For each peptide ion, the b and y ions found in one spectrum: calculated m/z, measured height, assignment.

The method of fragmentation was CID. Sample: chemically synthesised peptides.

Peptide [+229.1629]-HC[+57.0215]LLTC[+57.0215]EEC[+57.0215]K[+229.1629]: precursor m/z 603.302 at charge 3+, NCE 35
1272.5914(20) b8
1143.5488(40) b7
1055.4698(90) y6
1014.5062(40) b6
954.4222(210) y5
854.4756(200) b5
794.3916(260) y4
753.4279(360) b4
721.3380(20) y9(2+)
716.8147(240) b9(2+)
665.3490(490) y3
641.3226(70) y8(2+)
640.3438(140) b3
636.7993(999) b8(2+)
584.7806(340) y7(2+)
572.2781(619) b7(2+)
536.3064(809) y2
528.2386(390) y6(2+)
527.2598(270) b2
507.7567(230) b6(2+)
477.7148(270) y5(2+)
427.7414(180) b5(2+)
397.6994(50) y4(2+)
377.2176(260) b4(2+)
376.2757(460) y1
367.2291(70) b1
333.1781(40) y3(2+)
320.6756(100) b3(2+)
268.6568(70) y2(2+)
264.1335(30) b2(2+)

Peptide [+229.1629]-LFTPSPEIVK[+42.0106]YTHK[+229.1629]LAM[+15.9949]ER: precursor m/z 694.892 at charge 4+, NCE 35
1230.6826(130) y8
1213.7030(70) b9
1114.6345(300) b8
1093.5957(30) y16(2+)
1045.0693(60) y15(2+)
1001.5505(679) b7
992.5760(20) y6
953.0269(100) y13(2+)
892.9929(40) b13(2+)
888.5056(350) y12(2+)
872.5079(10) b6
868.1500(120) b18(3+)
831.9636(759) y11(2+)
824.4634(50) b12(2+)
812.1049(20) y18(3+)
782.4294(669) y10(2+)
776.1240(340) b16(3+)
775.4551(589) b5
773.9396(50) b11(2+)
763.0821(20) y17(3+)
752.4450(110) b15(3+)
729.3995(120) y16(3+)
714.7503(200) b14(3+)
697.3766(30) y9(2+)
668.0380(999) y14(3+)
635.6870(70) y13(3+)
635.3181(120) y5
615.8450(250) y8(2+)
595.6643(20) b13(3+)
592.6729(220) y12(3+)
591.3704(390) b3
565.3211(190) y7(2+)
554.9781(160) y11(3+)
522.2341(160) y4
496.7917(110) y6(2+)
490.3227(100) b2
465.2535(90) y9(3+)
451.1969(30) y3
410.8990(40) y8(3+)
377.2165(40) y7(3+)
343.2543(60) b1

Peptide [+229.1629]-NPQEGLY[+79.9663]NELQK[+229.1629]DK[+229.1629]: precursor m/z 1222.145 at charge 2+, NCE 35
1952.9883(50) b12
1874.9666(50) y11
1745.9240(230) y10
1688.9025(20) y9
1595.7305(100) b11
1575.8184(80) y8
1467.6719(90) b10
1354.5878(130) b9
1332.7887(140) y7
1225.5452(10) b8
1111.5022(120) b7
1089.7032(250) y5
1050.5426(999) y13(2+)
1034.5112(679) b13(2+)
1002.0162(899) y12(2+)
976.6191(200) y4
937.9869(50) y11(2+)
873.4656(100) y10(2+)
868.4726(190) b6
848.5605(220) y3
844.9549(70) y9(2+)
788.4128(30) y8(2+)
755.3885(80) b5
698.3671(490) b4
666.8980(10) y7(2+)
569.3245(160) b3
491.3027(70) y2
441.2659(40) b2
376.2757(360) y1
344.2131(70) b1

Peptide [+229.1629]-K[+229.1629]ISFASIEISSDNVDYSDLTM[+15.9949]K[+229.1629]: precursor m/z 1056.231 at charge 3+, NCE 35
1961.9211(10) y15
1832.8785(30) y14
1736.9835(30) b12
1719.7944(140) y13
1632.7625(80) y12
1621.9565(10) b11
1545.7303(80) y11
1534.9246(50) b10
1447.8925(120) b9
1430.7035(130) y10
1396.2092(50) b21(2+)
1334.8083(100) b8
1322.6915(170) b20(2+)
1316.6605(90) y9
1272.1677(340) b19(2+)
1217.5922(549) y8
1215.6256(150) b18(2+)
1205.7659(70) b7
1158.1122(110) b17(2+)
1114.5962(480) b16(2+)
1102.5652(220) y7
1092.6818(40) b6
1038.0062(40) y16(2+)
1033.0646(480) b15(2+)
1005.6497(80) b5
981.4642(20) y15(2+)
975.5510(999) b14(2+)
939.5018(330) y6
934.6126(20) b4
926.0168(290) b13(2+)
916.9429(30) y14(2+)
868.9954(300) b12(2+)
860.4009(70) y13(2+)
852.4698(140) y5
816.8848(10) y12(2+)
811.4819(50) b11(2+)
787.5442(20) b3
767.9659(280) b10(2+)
737.4429(110) y4
724.4499(450) b9(2+)
715.8553(10) y10(2+)
700.5121(20) b2
667.9078(589) b8(2+)
624.3588(120) y3
603.3865(100) b7(2+)
587.4281(20) b1
546.8445(100) b6(2+)
523.3112(50) y2
503.3285(70) b5(2+)
467.8099(20) b4(2+)
376.2757(60) y1

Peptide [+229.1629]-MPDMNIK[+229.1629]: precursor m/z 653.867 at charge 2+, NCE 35
946.5229(619) y6
931.4579(40) b6
849.4702(80) y5
818.3738(30) b5
734.4432(999) y4
704.3309(30) b4
603.4027(80) y3
573.2904(889) b3
489.3598(60) y2
473.7651(290) y6(2+)
458.2635(20) b2
376.2757(140) y1
361.2107(370) b1

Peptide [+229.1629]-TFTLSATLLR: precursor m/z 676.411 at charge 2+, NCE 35
1177.7030(434) b9
1064.6189(377) b8
1021.6041(999) y9
951.5349(716) b7
874.5356(735) y8
850.4872(377) b6
779.4501(434) b5
773.4880(452) y7
692.4180(584) b4
660.4039(452) y6
579.3340(509) b3
573.3719(170) y5
511.3057(19) y9(2+)
502.3347(94) y4
478.2863(358) b2
401.2871(75) y3
331.2179(415) b1
330.7056(19) y6(2+)
288.2030(57) y2
287.1896(151) y5(2+)

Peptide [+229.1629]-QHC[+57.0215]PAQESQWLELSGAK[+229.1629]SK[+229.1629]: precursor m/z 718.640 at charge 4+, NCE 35
1295.6000(20) b9
1277.7830(20) y8
1167.5414(20) b8
1148.7404(10) y7
1109.1177(70) y16(2+)
1080.5094(60) b7
1060.5912(50) y15(2+)
1035.6562(20) y6
1026.4940(70) b16(2+)
1025.0726(160) y14(2+)
990.9754(40) b15(2+)
962.4647(190) b14(2+)
961.0434(270) y13(2+)
951.4668(60) b6
948.6243(30) y5
918.9487(270) b13(2+)
896.5221(440) y12(2+)
891.6028(10) y4
862.4066(400) b12(2+)
853.0061(260) y11(2+)
838.7773(30) y18(3+)
832.7617(60) b18(3+)
823.4082(80) b5
820.5657(20) y3
803.7510(80) b17(3+)
797.8853(420) b11(2+)
793.0911(160) y17(3+)
788.9768(999) y10(2+)
752.3711(20) b4
741.3433(480) b10(2+)
739.7475(290) y16(3+)
707.3966(60) y15(3+)
695.9371(689) y9(2+)
683.7175(100) y14(3+)
655.3184(280) b3
648.3036(480) b9(2+)
641.0314(60) y13(3+)
639.3951(859) y8(2+)
598.0172(30) y12(3+)
584.2744(110) b8(2+)
574.8738(619) y7(2+)
569.0065(30) y11(3+)
540.7584(340) b7(2+)
526.3203(50) y10(3+)
518.3318(579) y6(2+)
495.2877(140) b2
476.2370(210) b6(2+)
474.8158(519) y5(2+)
464.2939(30) y9(3+)
463.3078(100) y2
446.3050(100) y4(2+)
426.5992(30) y8(3+)
412.2078(80) b5(2+)
410.7865(90) y3(2+)
376.6892(30) b4(2+)
376.2757(110) y1
358.2288(40) b1
328.1628(60) b3(2+)
297.8724(10) y4(3+)
248.1475(30) b2(2+)

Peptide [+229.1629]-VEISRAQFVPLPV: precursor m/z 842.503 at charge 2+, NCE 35
1469.8678(170) b11
1356.7837(20) b10
1355.7682(50) y12
1259.7310(390) b9
1226.7256(50) y11
1160.6625(50) b8
1113.6415(30) y10
1013.5941(30) b7
814.4984(60) b5
799.4713(10) y7
783.9639(90) b12(2+)
735.4375(999) b11(2+)
678.8955(440) b10(2+)
671.4127(20) y6
658.3973(20) b4
630.3691(350) b9(2+)
580.8349(140) b8(2+)
571.3653(20) b3
557.3244(10) y10(2+)
524.3442(10) y5
513.8083(50) y9(2+)
507.3007(30) b7(2+)
458.2812(50) b2
443.2714(60) b6(2+)
425.2758(30) y4
329.2386(60) b1
328.2231(10) y3

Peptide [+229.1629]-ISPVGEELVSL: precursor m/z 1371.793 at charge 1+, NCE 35
1240.6986(300) b10
1153.6666(999) b9
1054.5981(659) b8
1029.5463(50) y10
942.5142(60) y9
941.5141(390) b7
812.4716(170) b6
683.4290(40) b5
626.4075(80) b4
430.2863(40) b2